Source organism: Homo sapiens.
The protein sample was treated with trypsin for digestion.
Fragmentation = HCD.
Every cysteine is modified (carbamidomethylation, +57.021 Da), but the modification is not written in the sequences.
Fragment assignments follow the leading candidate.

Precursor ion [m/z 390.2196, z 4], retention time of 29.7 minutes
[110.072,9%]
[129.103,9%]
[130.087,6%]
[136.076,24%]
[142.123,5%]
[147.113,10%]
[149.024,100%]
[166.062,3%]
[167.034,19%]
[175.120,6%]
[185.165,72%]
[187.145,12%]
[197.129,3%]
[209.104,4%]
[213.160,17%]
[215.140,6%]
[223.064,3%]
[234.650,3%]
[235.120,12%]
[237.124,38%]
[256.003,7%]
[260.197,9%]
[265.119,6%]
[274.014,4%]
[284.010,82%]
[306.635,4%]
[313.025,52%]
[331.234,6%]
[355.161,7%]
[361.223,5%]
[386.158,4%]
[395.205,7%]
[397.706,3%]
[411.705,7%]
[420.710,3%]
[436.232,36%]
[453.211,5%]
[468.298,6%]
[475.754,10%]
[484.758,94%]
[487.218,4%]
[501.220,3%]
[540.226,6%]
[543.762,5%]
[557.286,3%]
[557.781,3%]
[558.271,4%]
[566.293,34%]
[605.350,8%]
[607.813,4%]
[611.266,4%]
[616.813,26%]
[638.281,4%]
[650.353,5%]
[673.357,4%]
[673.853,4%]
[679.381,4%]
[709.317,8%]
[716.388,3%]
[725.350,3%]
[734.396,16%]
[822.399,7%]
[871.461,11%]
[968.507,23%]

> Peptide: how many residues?
13 residues.

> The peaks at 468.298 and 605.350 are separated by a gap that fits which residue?
The distance between the peaks is 137.052, which fits the residue mass of histidine (H), 137.059.

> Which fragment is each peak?
147.113 -> y1, 260.197 -> y2, 331.234 -> y3, 468.298 -> y4, 234.650 -> y4²⁺, 605.350 -> y5, 734.396 -> y6, 871.461 -> y7, 436.232 -> y7²⁺, 968.507 -> y8, 484.758 -> y8²⁺, 566.293 -> y9²⁺, 616.813 -> y10²⁺, 673.357 -> y11²⁺, 213.160 -> b2, 129.103 -> y1-H2O, 130.087 -> y1-NH3, 716.388 -> y6-H2O, 475.754 -> y8-H2O²⁺, 557.286 -> y9-H2O²⁺, 557.781 -> y9-NH3²⁺, 607.813 -> y10-H2O²⁺, 185.165 -> a2, 187.145 -> IT-CO internal, 197.129 -> IT-H2O internal, 209.104 -> HA internal, 215.140 -> IT internal, 235.120 -> PH internal, 237.124 -> TY-CO internal, 265.119 -> TY internal, 501.220 -> PHEH internal, 638.281 -> PHEHH internal, 709.317 -> PHEHHA internal, 110.072 -> imm(H), 136.076 -> imm(Y), 673.853 -> y11²⁺ 13C

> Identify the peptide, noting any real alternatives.
1) LVITYPHEHHALK [very strong]

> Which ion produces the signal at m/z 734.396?
The ion at m/z 734.396 is y6, corresponding to the last 6 residues (EHHALK), charge 1+.

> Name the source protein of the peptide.
Multiple epidermal growth factor-like domains protein 8 (MEGF8, Q7Z7M0), residues 2596 to 2608.